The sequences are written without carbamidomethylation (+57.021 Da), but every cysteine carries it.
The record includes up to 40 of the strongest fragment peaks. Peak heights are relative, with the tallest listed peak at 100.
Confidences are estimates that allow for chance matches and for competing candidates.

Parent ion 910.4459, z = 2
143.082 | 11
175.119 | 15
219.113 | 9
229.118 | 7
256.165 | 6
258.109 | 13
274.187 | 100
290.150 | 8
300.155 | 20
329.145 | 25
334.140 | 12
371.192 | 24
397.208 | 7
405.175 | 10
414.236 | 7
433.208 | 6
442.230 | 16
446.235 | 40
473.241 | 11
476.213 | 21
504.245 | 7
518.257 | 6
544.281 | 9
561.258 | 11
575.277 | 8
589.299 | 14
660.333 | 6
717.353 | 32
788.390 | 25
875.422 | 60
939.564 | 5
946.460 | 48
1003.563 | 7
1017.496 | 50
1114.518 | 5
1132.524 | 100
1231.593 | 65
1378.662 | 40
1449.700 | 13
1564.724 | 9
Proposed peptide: AALDAFVDAASAGVDGDVR 99%
Modified residues: none; Chemical formula: C77H122N22O29; Calculated monoisotopic mass: 1818.8748 Da; Error: +1.3 ppm; Cleavages seen: 16 of 18; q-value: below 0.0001; Protein: Argininosuccinate synthase (argG, Q0RFB2); Residues: 321-339; Taxon: Frankia alni; Order not shown by the fragments: G16-D17
Fragment ions: b2 143.082 | y1 175.119 | internal AF 219.113 | internal LD 229.118 | b3 256.165 | internal DAA 258.109 | y2 274.187 | internal ALD 300.155 | internal GVDG 329.145 | internal DAF 334.140 | b4 371.192 | a5 414.236 | internal DAFV 433.208 | b5 442.230 | y4 446.235 | y5 561.258 | b6 589.299 | y6 660.333 | y7 717.353 | y8 788.390 | y9 875.422 | y10 946.460 | y11 1017.496 | y12-H2O 1114.518 | y12 1132.524 | y13 1231.593 | y14 1378.662 | y15 1449.700 | y16 1564.724

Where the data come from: Material from Frankia alni ACN14a was analysed. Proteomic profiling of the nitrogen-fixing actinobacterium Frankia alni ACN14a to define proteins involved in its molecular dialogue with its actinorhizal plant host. Experimental condition: strain: ACN14a. Proteins were cut into peptides with trypsin. These spectra were measured on Q Exactive.